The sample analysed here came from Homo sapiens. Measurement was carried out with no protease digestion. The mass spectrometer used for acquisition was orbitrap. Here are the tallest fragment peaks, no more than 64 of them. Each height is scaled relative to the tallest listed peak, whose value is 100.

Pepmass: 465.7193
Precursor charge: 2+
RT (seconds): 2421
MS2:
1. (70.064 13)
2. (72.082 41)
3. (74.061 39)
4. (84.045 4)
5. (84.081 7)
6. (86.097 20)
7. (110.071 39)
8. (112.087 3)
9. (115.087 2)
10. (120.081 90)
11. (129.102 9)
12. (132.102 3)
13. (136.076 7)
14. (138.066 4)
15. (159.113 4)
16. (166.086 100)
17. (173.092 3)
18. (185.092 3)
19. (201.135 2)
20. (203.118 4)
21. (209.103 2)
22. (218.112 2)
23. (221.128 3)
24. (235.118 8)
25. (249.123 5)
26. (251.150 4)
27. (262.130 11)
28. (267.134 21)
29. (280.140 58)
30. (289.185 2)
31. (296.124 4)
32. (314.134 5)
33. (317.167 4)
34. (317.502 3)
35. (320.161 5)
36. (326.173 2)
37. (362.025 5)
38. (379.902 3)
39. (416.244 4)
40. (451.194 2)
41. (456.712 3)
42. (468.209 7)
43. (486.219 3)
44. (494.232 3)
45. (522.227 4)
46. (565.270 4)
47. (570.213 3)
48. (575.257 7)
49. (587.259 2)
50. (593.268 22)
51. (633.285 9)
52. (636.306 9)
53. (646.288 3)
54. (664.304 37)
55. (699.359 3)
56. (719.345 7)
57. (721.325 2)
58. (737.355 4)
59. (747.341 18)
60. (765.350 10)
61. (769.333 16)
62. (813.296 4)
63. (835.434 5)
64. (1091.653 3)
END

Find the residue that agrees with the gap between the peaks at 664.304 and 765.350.
With a residue mass of 101.048, threonine (T) matches the gap of 101.046.

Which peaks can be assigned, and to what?
166.086: y(1), 267.134: y(2), 280.140: b(3), 593.268: b(6), 664.304: b(7), 765.350: b(8), 249.123: y(2)-H2O, 320.161: y(3)-H2O, 633.285: y(6)-H2O, 262.130: b(3)-H2O, 575.257: b(6)-H2O, 646.288: b(7)-H2O, 747.341: b(8)-H2O, 115.087: a(2), 565.270: a(6), 636.306: a(7), 737.355: a(8), 456.712: precursor-H2O 2+, 173.092: AT internal, 185.092: PS internal, 209.103: AH internal, 235.118: HP internal, 296.124: PSE-H2O internal, 314.134: PSE internal, 451.194: HPSE internal, 486.219: PSEAT internal, 70.064: immonium P, 74.061: immonium T, 84.045: immonium E-H2O, 110.071: immonium H, 120.081: immonium F

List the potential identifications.
- AAHPSEATF	near certain

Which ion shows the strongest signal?
Peak m/z 166.086 -> y(1): the last residue (F), charge 1+.

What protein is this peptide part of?
Non-homologous end-joining factor 1 (NHEJ1, Q9H9Q4), residues 87 to 95.

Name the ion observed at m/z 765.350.
For m/z 765.350, the assignment is b(8): the first 8 residues (AAHPSEAT), charge 1+.

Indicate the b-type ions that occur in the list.
b3, b6, b7 and b8.